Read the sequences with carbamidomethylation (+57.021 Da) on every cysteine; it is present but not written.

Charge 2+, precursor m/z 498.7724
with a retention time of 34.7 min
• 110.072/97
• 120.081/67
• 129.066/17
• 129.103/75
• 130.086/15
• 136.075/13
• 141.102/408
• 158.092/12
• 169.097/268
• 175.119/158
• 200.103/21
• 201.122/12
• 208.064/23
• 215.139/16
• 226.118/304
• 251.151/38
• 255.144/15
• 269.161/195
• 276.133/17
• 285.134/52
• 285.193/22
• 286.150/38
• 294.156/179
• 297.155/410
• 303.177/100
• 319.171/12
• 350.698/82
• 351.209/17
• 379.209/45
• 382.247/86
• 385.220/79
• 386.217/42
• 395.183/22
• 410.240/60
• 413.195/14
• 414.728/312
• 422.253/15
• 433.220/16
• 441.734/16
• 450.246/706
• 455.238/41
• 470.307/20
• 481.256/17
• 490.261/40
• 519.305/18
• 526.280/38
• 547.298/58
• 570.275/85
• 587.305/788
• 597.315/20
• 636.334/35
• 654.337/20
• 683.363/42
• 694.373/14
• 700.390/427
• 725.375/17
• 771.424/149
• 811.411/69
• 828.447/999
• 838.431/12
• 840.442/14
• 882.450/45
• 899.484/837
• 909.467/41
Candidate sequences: {"PAGAIHFQR": "almost certain"}
Modifications: none; Elemental formula: C45H69N15O11; Theoretical neutral mass: 995.5301 Da; Error: +0.1 ppm; Protein: Protein OS-9 (OS9, Q13438); Position in protein: 76-84; Organism: Homo sapiens; Precursor neutral mass: 995.530 Da
Peaks accounted for:
• 110.072/97 imm(H)
• 120.081/67 imm(F)
• 129.066/17 internal-AG
• 129.103/75 none
• 130.086/15 none
• 136.075/13 none
• 141.102/408 a2
• 158.092/12 y1-NH3
• 169.097/268 b2
• 175.119/158 y1
• 200.103/21 internal-AGA
• 201.122/12 none
• 208.064/23 none
• 215.139/16 none
• 226.118/304 b3
• 251.151/38 internal-IH
• 255.144/15 none
• 269.161/195 a4
• 276.133/17 internal-FQ
• 285.134/52 internal-HF
• 285.193/22 none
• 286.150/38 y2-NH3
• 294.156/179 y4++
• 297.155/410 b4
• 303.177/100 y2
• 319.171/12 none
• 350.698/82 y5++
• 351.209/17 none
• 379.209/45 internal-GAIH
• 382.247/86 a5
• 385.220/79 none
• 386.217/42 y6++
• 395.183/22 none
• 410.240/60 b5
• 413.195/14 internal-HFQ
• 414.728/312 y7++
• 422.253/15 none
• 433.220/16 y3-NH3
• 441.734/16 y8-NH3++
• 450.246/706 y3
• 455.238/41 none
• 470.307/20 none
• 481.256/17 none
• 490.261/40 p-NH3++
• 519.305/18 a6
• 526.280/38 internal-IHFQ
• 547.298/58 b6
• 570.275/85 y4-NH3
• 587.305/788 y4
• 597.315/20 none
• 636.334/35 none
• 654.337/20 none
• 683.363/42 y5-NH3
• 694.373/14 b7
• 700.390/427 y5
• 725.375/17 none
• 771.424/149 y6
• 811.411/69 none
• 828.447/999 y7
• 838.431/12 none
• 840.442/14 none
• 882.450/45 y8-NH3
• 899.484/837 y8
• 909.467/41 none

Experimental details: Taxonomy: Homo sapiens. Fragmentation = HCD.